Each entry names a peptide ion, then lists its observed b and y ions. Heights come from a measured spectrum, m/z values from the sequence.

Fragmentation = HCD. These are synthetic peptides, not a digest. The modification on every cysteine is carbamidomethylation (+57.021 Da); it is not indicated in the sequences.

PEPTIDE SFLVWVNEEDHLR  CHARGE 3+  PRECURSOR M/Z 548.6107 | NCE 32
{175.119, 10} <y(1)>
{213.135, 3} <y(3)++>
{235.108, 100} <b(2)>
{288.203, 8} <y(2)>
{348.192, 43} <b(3)>
{399.691, 2} <y(6)++>
{425.262, 24} <y(3)>
{447.260, 4} <b(4)>
{456.712, 20} <y(7)++>
{506.246, 25} <y(8)++>
{540.289, 13} <y(4)>
{599.286, 62} <y(9)++>
{633.340, 1} <b(5)>
{648.820, 20} <y(10)++>
{669.331, 17} <y(5)>
{705.362, 10} <y(11)++>
{798.374, 18} <y(6)>
{912.417, 81} <y(7)>
{1011.485, 46} <y(8)>
{1197.565, 16} <y(9)>

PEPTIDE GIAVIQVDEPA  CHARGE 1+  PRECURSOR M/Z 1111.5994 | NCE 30
{171.113, 10} <b(2)>
{187.108, 19} <y(2)>
{242.150, 77} <b(3)>
{341.218, 100} <b(4)>
{431.177, 1} <y(4)>
{454.302, 30} <b(5)>
{582.361, 18} <b(6)>
{658.304, 4} <y(6)>
{681.429, 13} <b(7)>
{796.456, 6} <b(8)>
{925.499, 5} <b(9)>

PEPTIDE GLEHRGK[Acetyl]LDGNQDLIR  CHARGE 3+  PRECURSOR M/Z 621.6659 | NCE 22
{171.113, 23} <b(2)>
{401.287, 11} <y(3)>
{410.725, 45} <b(7)++>
{467.267, 48} <b(8)++>
{516.314, 10} <y(4)>
{522.278, 25} <y(9)++>
{524.780, 100} <b(9)++>
{553.291, 8} <b(10)++>
{610.313, 40} <b(11)++>
{644.373, 10} <y(5)>
{674.342, 9} <b(12)++>
{713.892, 23} <y(12)++>
{731.855, 8} <b(13)++>
{758.416, 8} <y(6)>
{782.421, 54} <y(13)++>
{815.437, 44} <y(7)>
{846.942, 88} <y(14)++>
{930.464, 38} <y(8)>
{1043.548, 9} <y(9)>

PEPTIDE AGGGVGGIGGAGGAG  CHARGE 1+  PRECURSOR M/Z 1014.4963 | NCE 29
{129.066, 2} <b(2)>
{147.076, 2} <y(2)>
{186.087, 6} <b(3)>
{204.098, 5} <y(3)>
{243.109, 28} <b(4)>
{261.119, 13} <y(4)>
{332.156, 13} <y(5)>
{342.177, 36} <b(5)>
{389.178, 20} <y(6)>
{399.199, 17} <b(6)>
{446.199, 100} <y(7)>
{456.220, 51} <b(7)>
{559.283, 44} <y(8)>
{569.304, 87} <b(8)>
{616.305, 44} <y(9)>
{626.326, 30} <b(9)>
{673.326, 93} <y(10)>
{683.347, 27} <b(10)>
{754.384, 56} <b(11)>
{772.395, 10} <y(11)>
{811.406, 27} <b(12)>
{829.416, 13} <y(12)>
{868.427, 27} <b(13)>
{886.438, 18} <y(13)>
{939.464, 35} <b(14)>
{943.459, 6} <y(14)>

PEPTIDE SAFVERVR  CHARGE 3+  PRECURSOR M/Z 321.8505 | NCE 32
{159.076, 15} <b(2)>
{175.119, 62} <y(1)>
{215.648, 14} <y(3)++>
{274.187, 10} <y(2)>
{280.169, 8} <y(4)++>
{329.703, 33} <y(5)++>
{403.238, 100} <y(6)++>
{438.756, 35} <y(7)++>
{559.331, 8} <y(4)>
{658.399, 8} <y(5)>
{789.425, 2} <b(7)>

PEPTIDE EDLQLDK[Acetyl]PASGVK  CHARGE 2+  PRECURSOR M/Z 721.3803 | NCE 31
{147.113, 7} <y(1)>
{245.077, 40} <b(2)>
{246.181, 2} <y(2)>
{303.203, 9} <y(3)>
{358.161, 14} <b(3)>
{364.719, 1} <y(7)++>
{390.235, 16} <y(4)>
{422.232, 1} <y(8)++>
{461.272, 5} <y(5)>
{478.774, 2} <y(9)++>
{486.219, 12} <b(4)>
{542.803, 2} <y(10)++>
{558.325, 100} <y(6)>
{599.304, 5} <b(5)>
{714.330, 2} <b(6)>
{728.430, 44} <y(7)>
{843.457, 80} <y(8)>
{884.436, 2} <b(7)>
{956.541, 80} <y(9)>
{1084.600, 17} <y(10)>
{1197.684, 3} <y(11)>

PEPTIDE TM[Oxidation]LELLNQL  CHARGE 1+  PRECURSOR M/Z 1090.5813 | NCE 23
{249.090, 5} <b(2)>
{260.160, 4} <y(2)>
{362.174, 7} <b(3)>
{374.203, 8} <y(3)>
{487.287, 13} <y(4)>
{491.217, 26} <b(4)>
{600.372, 28} <y(5)>
{604.301, 64} <b(5)>
{717.385, 100} <b(6)>
{729.414, 8} <y(6)>
{831.428, 48} <b(7)>
{842.498, 13} <y(7)>
{959.487, 95} <b(8)>